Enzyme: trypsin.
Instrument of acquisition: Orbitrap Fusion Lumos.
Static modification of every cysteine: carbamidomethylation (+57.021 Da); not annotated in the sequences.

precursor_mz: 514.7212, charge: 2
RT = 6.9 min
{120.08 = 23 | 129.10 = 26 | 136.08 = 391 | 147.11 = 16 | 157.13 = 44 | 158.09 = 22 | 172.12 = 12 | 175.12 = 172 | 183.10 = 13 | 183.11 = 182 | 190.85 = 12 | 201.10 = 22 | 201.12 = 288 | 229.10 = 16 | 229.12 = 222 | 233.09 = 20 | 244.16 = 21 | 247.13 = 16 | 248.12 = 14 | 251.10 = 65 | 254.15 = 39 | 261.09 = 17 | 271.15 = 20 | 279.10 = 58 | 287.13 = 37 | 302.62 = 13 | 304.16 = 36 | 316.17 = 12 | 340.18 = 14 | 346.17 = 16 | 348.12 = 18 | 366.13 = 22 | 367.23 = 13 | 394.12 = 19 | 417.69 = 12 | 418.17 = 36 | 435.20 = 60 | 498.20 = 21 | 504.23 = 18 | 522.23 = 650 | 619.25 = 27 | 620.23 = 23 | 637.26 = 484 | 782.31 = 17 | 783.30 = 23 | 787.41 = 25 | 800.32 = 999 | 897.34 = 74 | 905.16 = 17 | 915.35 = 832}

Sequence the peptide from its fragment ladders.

With m/z 514.7212 and charge 2+, the precursor has a neutral mass of 1027.428 Da.

y series read C-terminus first; origin at water plus a proton (19.018):
y1 175.12: +156.10 = R
y2 304.16: +129.04 = E
y3 435.20: +131.04 = M
y4 522.23: +87.03 = S
y5 637.26: +115.03 = D
y6 800.32: +163.06 = Y
y7 915.35: +115.03 = D
From the last y ion to the intact peptide (MH+): 113.09 = L/I

matched_peptide = LDYDSMER; calculated_mass = 1027.428 Da. The ladders do not distinguish L from I.

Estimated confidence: firm, 99%
Fragment matches: {"Y immonium": 136.08, "y(1)-NH3": 158.09, "y(1)": 175.12, "a(2)": 201.12, "b(2)": 229.12, "int DY-CO": 251.10, "int ME": 261.09, "int DY": 279.10, "y(2)-NH3": 287.13, "y(2)": 304.16, "int SME": 348.12, "int YDS": 366.13, "int DYD": 394.12, "y(3)-NH3": 418.17, "y(3)": 435.20, "y(4)-H2O": 504.23, "y(4)": 522.23, "y(5)-H2O": 619.25, "y(5)-NH3": 620.23, "y(5)": 637.26, "y(6)-H2O": 782.31, "y(6)-NH3": 783.30, "y(6)": 800.32, "y(7)-H2O": 897.34, "y(7)": 915.35}